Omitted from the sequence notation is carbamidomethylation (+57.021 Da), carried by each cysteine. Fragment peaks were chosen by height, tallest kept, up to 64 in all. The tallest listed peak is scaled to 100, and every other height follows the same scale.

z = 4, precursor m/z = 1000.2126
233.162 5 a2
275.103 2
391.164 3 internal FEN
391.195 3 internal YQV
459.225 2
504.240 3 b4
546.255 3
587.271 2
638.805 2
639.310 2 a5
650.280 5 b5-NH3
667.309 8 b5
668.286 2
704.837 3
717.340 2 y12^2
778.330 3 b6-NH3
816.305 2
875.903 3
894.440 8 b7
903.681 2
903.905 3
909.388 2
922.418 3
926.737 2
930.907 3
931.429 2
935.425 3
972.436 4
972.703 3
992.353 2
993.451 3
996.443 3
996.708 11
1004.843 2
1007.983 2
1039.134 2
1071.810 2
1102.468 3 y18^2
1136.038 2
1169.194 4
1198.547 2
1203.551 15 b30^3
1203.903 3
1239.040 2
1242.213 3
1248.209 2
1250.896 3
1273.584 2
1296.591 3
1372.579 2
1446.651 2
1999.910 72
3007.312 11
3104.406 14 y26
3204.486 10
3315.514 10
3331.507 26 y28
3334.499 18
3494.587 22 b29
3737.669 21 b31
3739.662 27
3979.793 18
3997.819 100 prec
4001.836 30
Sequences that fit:
- LFENYQVVDLNTETKENETHCTGAFFYDKNENK: 0.90
Mods: only the fixed ones
Chemical formula: C175H257N45O61S
Mass error: +2.5 ppm
Matched intensity: 45%
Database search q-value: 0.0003
Source protein: L-aspartate oxidase (SAMN05444388_11231, A0A1M5TTA7)
Neutral mass: 3996.821 Da

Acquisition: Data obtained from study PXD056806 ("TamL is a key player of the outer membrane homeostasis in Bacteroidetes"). Source organism: Flavobacterium johnsoniae. Conditions of this sample: medium: CYE medium. Proteolytic enzyme: trypsin. Acquired on timsTOF Pro.